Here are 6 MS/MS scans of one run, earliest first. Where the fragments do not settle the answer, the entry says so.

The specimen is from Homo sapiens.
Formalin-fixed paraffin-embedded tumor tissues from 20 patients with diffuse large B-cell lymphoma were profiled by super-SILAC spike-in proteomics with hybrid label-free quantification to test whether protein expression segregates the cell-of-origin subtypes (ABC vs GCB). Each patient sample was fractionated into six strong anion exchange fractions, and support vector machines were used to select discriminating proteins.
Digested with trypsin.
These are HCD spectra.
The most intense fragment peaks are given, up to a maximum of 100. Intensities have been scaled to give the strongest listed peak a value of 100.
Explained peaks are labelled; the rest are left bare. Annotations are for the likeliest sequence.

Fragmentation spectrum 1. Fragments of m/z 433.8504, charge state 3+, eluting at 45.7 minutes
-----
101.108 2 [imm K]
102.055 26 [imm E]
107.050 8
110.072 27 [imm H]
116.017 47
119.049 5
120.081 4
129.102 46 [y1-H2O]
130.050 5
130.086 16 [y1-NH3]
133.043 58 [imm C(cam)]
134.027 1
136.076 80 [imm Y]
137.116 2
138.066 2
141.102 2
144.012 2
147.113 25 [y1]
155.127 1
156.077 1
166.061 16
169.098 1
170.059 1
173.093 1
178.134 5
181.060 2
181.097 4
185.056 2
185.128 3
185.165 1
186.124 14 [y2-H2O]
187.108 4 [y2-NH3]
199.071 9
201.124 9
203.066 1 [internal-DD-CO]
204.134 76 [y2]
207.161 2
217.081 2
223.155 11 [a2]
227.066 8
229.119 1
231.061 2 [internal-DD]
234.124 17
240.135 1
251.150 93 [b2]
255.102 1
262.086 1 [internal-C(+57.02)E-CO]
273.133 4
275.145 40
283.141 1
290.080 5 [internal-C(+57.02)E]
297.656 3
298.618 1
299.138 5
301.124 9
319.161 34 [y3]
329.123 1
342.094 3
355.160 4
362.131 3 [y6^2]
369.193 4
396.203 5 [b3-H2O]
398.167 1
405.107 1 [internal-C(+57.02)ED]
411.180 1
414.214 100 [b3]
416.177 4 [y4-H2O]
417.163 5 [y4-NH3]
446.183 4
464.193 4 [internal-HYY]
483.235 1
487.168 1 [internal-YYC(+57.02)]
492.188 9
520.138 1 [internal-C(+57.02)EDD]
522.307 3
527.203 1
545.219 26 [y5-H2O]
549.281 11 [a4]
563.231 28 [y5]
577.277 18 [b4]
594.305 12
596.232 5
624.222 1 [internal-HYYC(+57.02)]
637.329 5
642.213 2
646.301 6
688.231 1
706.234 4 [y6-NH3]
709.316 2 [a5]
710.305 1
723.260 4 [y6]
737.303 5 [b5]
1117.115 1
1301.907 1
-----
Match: LHYYC(+57.02)EDDGK [high, 99%]
Bonds covered: 7 of 9
Protein: Tripartite motif-containing protein 26 (TRIM26, Q12899)

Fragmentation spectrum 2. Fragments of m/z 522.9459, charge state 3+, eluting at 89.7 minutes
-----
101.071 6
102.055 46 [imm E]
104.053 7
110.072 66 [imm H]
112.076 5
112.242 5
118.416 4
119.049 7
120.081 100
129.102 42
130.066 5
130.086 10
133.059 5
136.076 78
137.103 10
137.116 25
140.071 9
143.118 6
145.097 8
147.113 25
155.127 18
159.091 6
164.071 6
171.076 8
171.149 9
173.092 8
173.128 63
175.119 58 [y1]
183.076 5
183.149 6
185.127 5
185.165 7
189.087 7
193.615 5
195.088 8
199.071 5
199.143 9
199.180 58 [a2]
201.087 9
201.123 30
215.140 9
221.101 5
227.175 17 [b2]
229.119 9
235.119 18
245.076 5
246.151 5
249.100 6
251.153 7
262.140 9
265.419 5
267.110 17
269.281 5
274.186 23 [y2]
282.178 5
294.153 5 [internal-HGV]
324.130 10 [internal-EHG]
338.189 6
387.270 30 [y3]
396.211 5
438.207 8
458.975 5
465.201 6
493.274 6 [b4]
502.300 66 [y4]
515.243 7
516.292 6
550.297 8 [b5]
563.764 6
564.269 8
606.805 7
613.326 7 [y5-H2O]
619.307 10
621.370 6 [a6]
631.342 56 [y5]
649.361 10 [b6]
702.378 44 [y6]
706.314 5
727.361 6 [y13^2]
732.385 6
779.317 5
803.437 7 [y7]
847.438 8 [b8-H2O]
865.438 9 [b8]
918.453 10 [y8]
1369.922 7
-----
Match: LIEHGVN(+0.98)TAEDLVR [high, 99%]
Bonds covered: 12 of 13
Protein: Cytokine receptor-like factor 3 (CRLF3, Q8IUI8)

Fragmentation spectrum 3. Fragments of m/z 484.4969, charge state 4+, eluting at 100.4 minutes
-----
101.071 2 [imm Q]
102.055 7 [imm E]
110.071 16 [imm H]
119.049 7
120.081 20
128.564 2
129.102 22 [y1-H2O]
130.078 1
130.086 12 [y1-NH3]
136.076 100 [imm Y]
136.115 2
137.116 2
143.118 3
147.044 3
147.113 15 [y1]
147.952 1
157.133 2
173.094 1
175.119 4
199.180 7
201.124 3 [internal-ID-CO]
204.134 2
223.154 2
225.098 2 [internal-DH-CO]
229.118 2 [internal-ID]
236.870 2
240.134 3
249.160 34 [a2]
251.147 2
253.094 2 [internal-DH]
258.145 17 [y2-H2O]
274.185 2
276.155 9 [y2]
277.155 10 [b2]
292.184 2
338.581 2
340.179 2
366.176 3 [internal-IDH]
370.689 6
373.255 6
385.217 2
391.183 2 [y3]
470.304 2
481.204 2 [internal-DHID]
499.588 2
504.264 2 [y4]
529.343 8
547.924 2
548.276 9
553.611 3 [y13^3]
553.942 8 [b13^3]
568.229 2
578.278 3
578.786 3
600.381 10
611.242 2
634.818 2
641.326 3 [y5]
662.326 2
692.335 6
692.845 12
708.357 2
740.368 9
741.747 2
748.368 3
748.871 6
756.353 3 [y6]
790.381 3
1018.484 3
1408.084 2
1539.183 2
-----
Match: YLYLRNN(+0.98)QIDHIDEK [very low, 35%]; else YLYLRN(+0.98)NQIDHIDEK [very low, 35%]; else YLYLRNNQ(+0.98)IDHIDEK [very low, 25%]
Too few site-determining ions to place the modification firmly.
Protein: Lumican (LUM, P51884)

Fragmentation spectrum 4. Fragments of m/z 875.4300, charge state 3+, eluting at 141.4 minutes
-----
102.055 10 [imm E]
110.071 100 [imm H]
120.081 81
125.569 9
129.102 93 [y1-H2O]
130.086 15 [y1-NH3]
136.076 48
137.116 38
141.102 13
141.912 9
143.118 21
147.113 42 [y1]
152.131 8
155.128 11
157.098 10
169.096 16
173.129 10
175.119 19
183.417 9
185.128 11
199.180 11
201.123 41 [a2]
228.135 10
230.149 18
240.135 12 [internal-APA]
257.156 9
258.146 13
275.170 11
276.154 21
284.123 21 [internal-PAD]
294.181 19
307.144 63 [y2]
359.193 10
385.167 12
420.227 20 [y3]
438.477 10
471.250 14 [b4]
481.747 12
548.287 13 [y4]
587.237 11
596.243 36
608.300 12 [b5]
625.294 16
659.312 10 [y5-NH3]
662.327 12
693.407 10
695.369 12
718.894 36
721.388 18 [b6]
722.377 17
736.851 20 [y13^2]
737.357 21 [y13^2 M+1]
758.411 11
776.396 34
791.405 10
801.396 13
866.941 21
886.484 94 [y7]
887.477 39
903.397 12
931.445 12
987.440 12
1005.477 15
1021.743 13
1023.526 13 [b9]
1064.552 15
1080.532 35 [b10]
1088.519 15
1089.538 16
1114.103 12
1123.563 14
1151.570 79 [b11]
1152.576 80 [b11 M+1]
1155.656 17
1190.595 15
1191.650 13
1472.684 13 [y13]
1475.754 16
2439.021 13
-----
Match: DIIEHLNTSGAPADTSDPLQQIC(+57.02)K with an M+1 precursor [fairly high, 90%]
Bonds covered: 11 of 23
Protein: Nuclear pore glycoprotein p62 (NUP62, P37198)

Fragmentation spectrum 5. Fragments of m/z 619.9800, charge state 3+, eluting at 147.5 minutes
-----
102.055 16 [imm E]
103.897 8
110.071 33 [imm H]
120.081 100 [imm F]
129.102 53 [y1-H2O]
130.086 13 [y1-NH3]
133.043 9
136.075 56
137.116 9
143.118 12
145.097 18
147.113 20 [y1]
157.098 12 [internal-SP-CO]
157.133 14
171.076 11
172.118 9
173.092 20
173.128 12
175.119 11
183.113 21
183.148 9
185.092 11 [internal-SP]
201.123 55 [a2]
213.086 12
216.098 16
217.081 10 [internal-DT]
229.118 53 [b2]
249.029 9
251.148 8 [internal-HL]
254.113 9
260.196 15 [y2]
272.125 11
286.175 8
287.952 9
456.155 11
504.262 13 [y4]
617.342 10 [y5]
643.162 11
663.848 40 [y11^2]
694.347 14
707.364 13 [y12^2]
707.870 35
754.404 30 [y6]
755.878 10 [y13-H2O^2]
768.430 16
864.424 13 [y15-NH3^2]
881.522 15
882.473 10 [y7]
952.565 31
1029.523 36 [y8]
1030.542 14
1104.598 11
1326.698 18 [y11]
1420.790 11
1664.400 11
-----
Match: LDTN(+0.98)SPSIFQHLDELK [fairly high, 95%]
Bonds covered: 10 of 15
Protein: Neurobeachin-like protein 2 (NBEAL2, Q6ZNJ1)

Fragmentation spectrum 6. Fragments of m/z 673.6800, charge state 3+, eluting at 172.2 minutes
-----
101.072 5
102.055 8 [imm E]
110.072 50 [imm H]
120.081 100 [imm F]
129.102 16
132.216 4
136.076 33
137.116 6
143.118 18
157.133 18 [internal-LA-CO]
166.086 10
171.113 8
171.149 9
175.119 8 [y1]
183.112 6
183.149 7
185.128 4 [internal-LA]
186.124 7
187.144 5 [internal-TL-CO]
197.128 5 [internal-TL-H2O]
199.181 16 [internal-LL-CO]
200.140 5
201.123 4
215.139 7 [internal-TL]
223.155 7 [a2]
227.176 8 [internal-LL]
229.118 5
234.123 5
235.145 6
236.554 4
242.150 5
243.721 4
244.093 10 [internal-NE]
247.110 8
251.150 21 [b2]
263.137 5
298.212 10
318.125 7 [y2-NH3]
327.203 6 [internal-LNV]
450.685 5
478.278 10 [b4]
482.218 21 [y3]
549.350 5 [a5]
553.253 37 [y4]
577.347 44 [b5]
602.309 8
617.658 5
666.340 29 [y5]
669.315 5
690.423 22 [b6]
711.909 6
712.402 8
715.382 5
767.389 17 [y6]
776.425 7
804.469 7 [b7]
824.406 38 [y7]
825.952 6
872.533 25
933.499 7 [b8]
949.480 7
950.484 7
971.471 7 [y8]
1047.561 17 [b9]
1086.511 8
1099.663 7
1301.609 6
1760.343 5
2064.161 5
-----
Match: HLLNVINENFGTLAFC(+57.02)R with an M+1 precursor [fairly high, 85%]
Bonds covered: 13 of 16
Protein: Methionine aminopeptidase 2 (METAP2, P50579)